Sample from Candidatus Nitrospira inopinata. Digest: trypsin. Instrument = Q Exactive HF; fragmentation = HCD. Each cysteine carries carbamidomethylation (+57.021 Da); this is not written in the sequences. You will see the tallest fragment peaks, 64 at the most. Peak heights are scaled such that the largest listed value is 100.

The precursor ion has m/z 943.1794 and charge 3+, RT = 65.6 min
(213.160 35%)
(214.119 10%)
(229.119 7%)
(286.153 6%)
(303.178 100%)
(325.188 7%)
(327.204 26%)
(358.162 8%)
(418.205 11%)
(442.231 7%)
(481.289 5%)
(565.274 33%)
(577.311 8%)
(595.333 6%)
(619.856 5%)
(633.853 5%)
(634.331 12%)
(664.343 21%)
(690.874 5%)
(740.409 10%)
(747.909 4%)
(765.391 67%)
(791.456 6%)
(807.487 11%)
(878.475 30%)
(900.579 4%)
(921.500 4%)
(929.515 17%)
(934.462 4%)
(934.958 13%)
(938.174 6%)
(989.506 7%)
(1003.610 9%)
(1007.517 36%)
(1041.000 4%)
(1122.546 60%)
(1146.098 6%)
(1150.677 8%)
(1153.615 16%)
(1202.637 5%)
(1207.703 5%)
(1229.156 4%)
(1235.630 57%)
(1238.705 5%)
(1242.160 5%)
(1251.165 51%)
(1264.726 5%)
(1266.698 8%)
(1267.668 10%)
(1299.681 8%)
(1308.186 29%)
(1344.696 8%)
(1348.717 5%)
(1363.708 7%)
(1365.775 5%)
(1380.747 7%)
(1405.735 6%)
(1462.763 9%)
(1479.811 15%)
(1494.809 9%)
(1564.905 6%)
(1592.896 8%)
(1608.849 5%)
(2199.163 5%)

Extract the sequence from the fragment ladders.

The precursor ion (m/z 943.1794, charge 3+) has a neutral mass of 2826.516 Da.

y-ion ladder, read starting at the C-terminus, from H2O plus a proton (19.018):
y2 303.178: +284.160 = a gap that may be Q + R (this step gives no order)
y3 418.205: +115.027 = D
y4 565.274: +147.069 = F
y5 664.343: +99.069 = V
y6 765.391: +101.048 = T
y7 878.475: +113.084 = L/I
y8 1007.517: +129.042 = E
y9 1122.546: +115.029 = D
y10 1235.630: +113.084 = L/I
y11 1348.717: +113.087 = L/I
y12 1405.735: +57.018 = G
y13 1462.763: +57.028 = G
What is left from the last y ion to MH+: 1364.76 = a stretch of undetermined residues

Beginning at a proton (1.007), read the b ions from the N-terminus:
b2 213.160: +212.153 = a gap that may be L/I + V (this step gives no order)
b3 327.204: +114.044 = N
b(n) 807.487: +480.283 = a stretch of undetermined residues
b(n) 1003.610: +196.123 = a gap that may be P + V (this step gives no order)
b(n) 1150.677: +147.067 = F
b(n) 1207.703: +57.026 = G
b(n) 1264.726: +57.023 = G
b(n) 1365.775: +101.049 = T
b(n) 1479.811: +114.036 = tentatively N, or G + G
b(n) 1592.896: +113.085 = L/I

From these steps alone: [212.153 Da]N[480.283 Da][196.123 Da]FGGTGGLLDELTVFD[284.160 Da]. I and L are not distinguished.

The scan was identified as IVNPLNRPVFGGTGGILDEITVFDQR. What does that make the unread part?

The gap of 212.153 is IV, calculated 212.152.
The gap of 480.283 is PLNR, calculated 480.281.
The gap of 196.123 is PV, calculated 196.121.
The gap of 284.160 is QR, calculated 284.160.
Whole peptide: calculated 2826.503 Da, measured 2826.516.

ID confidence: very strong
Annotated peaks:
mz,ion
303.178,y2+ +QR
418.205,y3+ +D
565.274,y4+ +F
664.343,y5+ +V
765.391,y6+ +T
878.475,y7+ +I
1007.517,y8+ +E
1122.546,y9+ +D
1235.630,y10+ +L
1348.717,y11+ +I
1405.735,y12+ +G
1462.763,y13+ +G
1146.098,y21++
1202.637,y22++ +L
1251.165,y23++ +P
1308.186,y24++ +N
213.160,b2+ +IV
327.204,b3+ +N
807.487,b7+
1003.610,b9+ +PV
1150.677,b10+ +F
1207.703,b11+ +G
1264.726,b12+ +G
1365.775,b13+ +T
1479.811,b15+ +GG
740.409,b15++
1592.896,b16+ +I
286.153,y2-NH3+
989.506,y8-H2O+
1242.160,y23-H2O++
1299.681,y24-NH3++
1564.905,a16+
214.119,internal-VN
229.119,internal-LD
325.188,internal-NPL
358.162,internal-LDE
481.289,internal-PLNR